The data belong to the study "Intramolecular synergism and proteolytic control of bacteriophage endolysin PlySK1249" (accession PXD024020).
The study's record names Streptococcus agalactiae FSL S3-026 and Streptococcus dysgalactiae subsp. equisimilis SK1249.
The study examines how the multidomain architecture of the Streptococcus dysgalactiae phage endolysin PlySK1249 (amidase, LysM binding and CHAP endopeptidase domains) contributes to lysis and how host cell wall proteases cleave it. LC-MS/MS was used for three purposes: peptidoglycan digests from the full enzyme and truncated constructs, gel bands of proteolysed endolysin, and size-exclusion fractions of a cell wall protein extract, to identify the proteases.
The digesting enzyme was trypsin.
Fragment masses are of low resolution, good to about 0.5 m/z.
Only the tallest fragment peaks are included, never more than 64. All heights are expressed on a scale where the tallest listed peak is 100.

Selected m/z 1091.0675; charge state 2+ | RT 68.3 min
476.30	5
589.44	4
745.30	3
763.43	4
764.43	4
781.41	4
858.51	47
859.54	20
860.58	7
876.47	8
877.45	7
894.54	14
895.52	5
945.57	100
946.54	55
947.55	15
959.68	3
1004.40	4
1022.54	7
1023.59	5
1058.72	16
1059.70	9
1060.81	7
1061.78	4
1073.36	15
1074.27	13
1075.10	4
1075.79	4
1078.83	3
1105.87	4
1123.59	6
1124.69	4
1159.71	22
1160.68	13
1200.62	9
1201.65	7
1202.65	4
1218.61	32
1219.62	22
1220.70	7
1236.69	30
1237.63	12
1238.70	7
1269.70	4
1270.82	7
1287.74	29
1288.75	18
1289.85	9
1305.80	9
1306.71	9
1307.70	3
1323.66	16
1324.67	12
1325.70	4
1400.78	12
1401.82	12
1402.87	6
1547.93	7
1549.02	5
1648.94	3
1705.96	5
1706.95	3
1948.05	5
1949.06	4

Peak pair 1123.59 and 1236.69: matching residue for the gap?
Peak-to-peak difference 113.10; matches leucine or isoleucine (L/I), residue mass 113.08.

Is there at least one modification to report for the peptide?
No, there is none to report.

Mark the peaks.
945.57 is y9 | 946.54 is y9 isotope | 858.51 is y8 | 1218.61 is b11-H2O | 1236.69 is b11 | 1287.74 is y12 | 1159.71 is y11 | 859.54 is y8 isotope | 1288.75 is y12 isotope | 1323.66 is b12 | 1058.72 is y10 | 894.54 is b8 | 1160.68 is y11 isotope | 1400.78 is y13 | 1401.82 is y13 isotope | 1237.63 is b11 isotope | 1324.67 is b12 isotope | 1059.70 is y10 isotope | 1306.71 is b12-NH3 | 1305.80 is b12-H2O | 876.47 is b8-H2O | 1022.54 is b9 | 1547.93 is y14 | 1270.82 is y12-NH3 | 1123.59 is b10 | 1549.02 is y14 isotope | 895.52 is b8 isotope | 476.30 is y4 | 1948.05 is b18 | 1023.59 is b9 isotope | 1705.96 is b16 | 764.43 is b7-NH3 | 1949.06 is b18 isotope | 763.43 is b7-H2O | 781.41 is b7 | 1004.40 is b9-H2O | 1124.69 is b10 isotope | 1269.70 is y12-H2O | 589.44 is y5 | 1648.94 is y15 | 1706.95 is b16 isotope | 1307.70 is b12-NH3 isotope

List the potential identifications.
SDQTTTFIQTISPTAIEISK [firm, 99%]

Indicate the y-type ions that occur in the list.
y4, y5, y8, y9, y10, y11, y12, y13, y14 and y15.

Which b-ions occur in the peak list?
b7, b8, b9, b10, b11, b12, b16 and b18.